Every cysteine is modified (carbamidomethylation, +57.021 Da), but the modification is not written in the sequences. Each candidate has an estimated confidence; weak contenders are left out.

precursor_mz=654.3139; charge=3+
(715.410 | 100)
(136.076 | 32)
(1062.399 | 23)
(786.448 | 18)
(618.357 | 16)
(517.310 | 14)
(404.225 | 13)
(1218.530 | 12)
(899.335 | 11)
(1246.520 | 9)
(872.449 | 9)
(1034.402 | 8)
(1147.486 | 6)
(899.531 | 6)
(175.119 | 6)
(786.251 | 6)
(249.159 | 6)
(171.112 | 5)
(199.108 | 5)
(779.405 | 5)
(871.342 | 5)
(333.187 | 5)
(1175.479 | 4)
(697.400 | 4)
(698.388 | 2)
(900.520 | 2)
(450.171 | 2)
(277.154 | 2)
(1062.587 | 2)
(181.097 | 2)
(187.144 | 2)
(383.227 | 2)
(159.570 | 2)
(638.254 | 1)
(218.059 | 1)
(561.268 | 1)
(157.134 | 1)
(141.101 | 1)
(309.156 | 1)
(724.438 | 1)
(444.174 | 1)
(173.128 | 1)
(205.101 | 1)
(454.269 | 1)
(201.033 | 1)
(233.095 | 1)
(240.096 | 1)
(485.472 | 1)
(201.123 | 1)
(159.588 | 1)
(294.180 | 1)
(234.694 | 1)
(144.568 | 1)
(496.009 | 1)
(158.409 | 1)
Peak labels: 175.119: y1 +R; 333.187: y3 +AS; 404.225: y4 +A; 517.310: y5 +L; 618.357: y6 +T; 715.410: y7 +P; 786.448: y8 +A; 899.531: y9 +L; 1062.587: y10 +Y; 218.059: b2 +GC; 786.251: b7; 899.335: b8 +I; 1062.399: b9 +Y; 1175.479: b10 +L; 1246.520: b11 +A; 697.400: y7-18; 698.388: y7-17; 871.342: a8; 1034.402: a9; 1147.486: a10; 1218.530: a11; 171.112: int(PT-28); 181.097: int(PT-18); 199.108: int(PT); 205.101: int(TM-28); 233.095: int(TM); 249.159: int(IY-28); 277.154: int(IY); 383.227: int(LAPT); 454.269: int(PTLAA); 136.076: imm(Y)
Candidate peptides: {"GCGEQTMIYLAPTLAASR plus a sodium ion in place of a proton (+21.982 Da), site not determined": 0.90}
Observed mass: 1959.920 Da

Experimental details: The analysed material came from Homo sapiens. The peptides come from proteins digested with trypsin. Recorded on Q Exactive. Multiply charged fragments may be listed at their singly charged m/z, since the data were charge-deconvoluted.